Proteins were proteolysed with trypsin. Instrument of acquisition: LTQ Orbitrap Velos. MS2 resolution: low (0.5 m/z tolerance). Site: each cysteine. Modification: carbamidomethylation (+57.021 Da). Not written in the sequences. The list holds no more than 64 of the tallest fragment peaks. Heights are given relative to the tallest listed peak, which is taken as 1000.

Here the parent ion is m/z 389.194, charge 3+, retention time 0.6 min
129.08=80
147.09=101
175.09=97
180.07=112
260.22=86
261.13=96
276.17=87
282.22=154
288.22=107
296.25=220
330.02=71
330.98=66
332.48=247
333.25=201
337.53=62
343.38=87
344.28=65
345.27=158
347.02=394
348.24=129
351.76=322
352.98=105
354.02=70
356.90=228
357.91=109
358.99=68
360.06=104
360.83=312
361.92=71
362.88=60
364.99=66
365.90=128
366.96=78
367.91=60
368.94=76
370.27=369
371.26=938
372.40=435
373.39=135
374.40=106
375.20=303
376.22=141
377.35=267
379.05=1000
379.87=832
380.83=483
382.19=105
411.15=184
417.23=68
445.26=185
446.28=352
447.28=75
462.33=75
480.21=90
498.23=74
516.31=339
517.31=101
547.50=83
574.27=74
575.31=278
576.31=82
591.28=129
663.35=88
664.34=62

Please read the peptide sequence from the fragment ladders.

The precursor at m/z 389.194, charge 3+, has a neutral mass of 1164.560 Da.

Here is the y series, read from the C-terminus and starting from water plus a proton (19.018):
y1 147.09: +128.07 = K/Q
y2 276.17: +129.08 = E
y3 375.20: +99.03 = V
y4 446.28: +71.08 = A
y5 575.31: +129.03 = E
Beyond the last y ion, up to the whole peptide (MH+): 590.26 = residues left unassigned

Take a proton (1.007) as the start and read the b series from the N-terminus:
b? 462.33: +461.32 = residues left unassigned
b? 591.28: +128.95 = E

Combined: {461.32}EEAVE(K/Q). These steps give only the mass of each gap.

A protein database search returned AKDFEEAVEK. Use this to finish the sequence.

AKDF weighs 461.227, for the gap of 461.32.
The whole peptide comes to 1164.566 Da, against 1164.560 measured.

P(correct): 99%
Labelled peaks:
446.28: y4
360.83: b6++
375.20: y3
575.31: y5
296.25: b5++
445.26: b4-NH3
591.28: b5
288.22: y5++
147.09: y1
276.17: y2
576.31: y5 13C
129.08: y1-H2O
447.28: y4 13C
462.33: b4
574.27: b5-NH3